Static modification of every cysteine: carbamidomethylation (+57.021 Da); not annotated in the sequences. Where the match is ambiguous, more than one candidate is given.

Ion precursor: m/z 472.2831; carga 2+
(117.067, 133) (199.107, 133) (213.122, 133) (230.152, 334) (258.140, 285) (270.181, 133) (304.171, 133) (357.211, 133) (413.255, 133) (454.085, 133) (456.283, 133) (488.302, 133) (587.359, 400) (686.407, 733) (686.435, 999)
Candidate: no reliable match
Observed mass: 942.552 Da

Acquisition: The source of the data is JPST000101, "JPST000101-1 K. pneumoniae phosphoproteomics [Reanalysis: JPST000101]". Sample organism: Klebsiella pneumoniae. Recorded for this sample: extract: phosphopeptide enrichment. Protease used: trypsin. The mass spectrometer used for acquisition was TripleTOF 5600.